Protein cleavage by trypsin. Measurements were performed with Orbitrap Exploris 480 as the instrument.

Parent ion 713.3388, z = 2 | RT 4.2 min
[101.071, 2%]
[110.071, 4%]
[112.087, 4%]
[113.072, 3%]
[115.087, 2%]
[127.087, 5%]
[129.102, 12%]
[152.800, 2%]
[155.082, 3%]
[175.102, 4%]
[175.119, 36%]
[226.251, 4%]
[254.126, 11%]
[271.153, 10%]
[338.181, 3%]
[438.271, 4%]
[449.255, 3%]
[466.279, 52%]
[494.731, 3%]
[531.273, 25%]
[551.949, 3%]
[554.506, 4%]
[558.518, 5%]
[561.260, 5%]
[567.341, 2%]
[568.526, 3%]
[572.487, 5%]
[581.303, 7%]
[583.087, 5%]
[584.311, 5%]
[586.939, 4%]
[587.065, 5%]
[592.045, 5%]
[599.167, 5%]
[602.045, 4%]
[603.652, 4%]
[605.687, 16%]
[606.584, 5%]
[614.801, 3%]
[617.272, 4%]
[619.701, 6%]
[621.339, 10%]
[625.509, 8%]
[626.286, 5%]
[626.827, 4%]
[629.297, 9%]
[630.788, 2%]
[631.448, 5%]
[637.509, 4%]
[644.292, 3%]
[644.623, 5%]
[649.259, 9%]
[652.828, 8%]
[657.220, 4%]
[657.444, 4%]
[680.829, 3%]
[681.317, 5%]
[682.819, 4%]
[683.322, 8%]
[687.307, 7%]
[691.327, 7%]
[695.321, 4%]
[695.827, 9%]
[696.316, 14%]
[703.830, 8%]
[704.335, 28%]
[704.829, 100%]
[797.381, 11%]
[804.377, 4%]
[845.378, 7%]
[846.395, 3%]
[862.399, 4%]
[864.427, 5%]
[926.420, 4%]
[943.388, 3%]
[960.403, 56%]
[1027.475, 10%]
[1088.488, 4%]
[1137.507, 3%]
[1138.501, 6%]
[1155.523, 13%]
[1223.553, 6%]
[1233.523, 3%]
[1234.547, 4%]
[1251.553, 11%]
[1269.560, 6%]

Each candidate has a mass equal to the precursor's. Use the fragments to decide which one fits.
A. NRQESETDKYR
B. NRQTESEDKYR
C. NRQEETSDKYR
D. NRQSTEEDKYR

Answer: B
For the b and y ions, the match counts are 12 for A, 15 for B, 12 for C and 12 for D.

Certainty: 99%
Matched peaks:
- 101.071: imm(Q)
- 112.087: imm(R-NH3)
- 175.119: y1
- 254.126: b2-NH3
- 271.153: b2
- 338.181: y2
- 449.255: y3-NH3
- 466.279: y3
- 581.303: y4
- 617.272: b10-H2O²⁺
- 626.286: b10²⁺
- 629.297: b5
- 704.335: parent-H2O²⁺
- 704.829: parent-NH3²⁺
- 797.381: y6
- 845.378: b7
- 926.420: y7
- 943.388: b8-NH3
- 960.403: b8
- 1027.475: y8
- 1088.488: b9
- 1137.507: y9-H2O
- 1138.501: y9-NH3
- 1155.523: y9
- 1234.547: b10-NH3
- 1251.553: b10